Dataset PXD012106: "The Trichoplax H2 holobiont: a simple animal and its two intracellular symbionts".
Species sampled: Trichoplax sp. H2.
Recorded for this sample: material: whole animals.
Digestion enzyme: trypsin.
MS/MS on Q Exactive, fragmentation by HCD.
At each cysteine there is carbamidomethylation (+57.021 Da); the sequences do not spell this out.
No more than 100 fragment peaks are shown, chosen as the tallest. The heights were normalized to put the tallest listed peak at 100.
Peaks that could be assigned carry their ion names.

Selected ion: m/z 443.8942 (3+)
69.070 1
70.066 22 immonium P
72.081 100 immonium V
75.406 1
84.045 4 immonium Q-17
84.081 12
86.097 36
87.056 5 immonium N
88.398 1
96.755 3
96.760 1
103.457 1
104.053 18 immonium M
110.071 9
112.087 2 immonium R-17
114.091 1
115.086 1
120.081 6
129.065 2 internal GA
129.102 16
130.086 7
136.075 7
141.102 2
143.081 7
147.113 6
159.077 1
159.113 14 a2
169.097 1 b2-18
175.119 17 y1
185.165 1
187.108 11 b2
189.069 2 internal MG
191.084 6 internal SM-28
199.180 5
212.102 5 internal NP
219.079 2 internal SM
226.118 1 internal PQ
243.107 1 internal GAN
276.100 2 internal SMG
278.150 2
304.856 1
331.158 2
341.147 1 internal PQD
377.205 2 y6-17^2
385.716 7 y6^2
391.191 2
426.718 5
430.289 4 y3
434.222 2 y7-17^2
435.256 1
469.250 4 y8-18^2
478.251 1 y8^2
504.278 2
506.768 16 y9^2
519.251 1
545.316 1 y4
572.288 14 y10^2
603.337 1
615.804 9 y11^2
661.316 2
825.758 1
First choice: VSMGANPQDVRR
How sure: high, 99%
Modified residues: none
Elemental formula: C53H92N20O18S
Precursor mass error: -0.9 ppm
Explained intensity: 65%
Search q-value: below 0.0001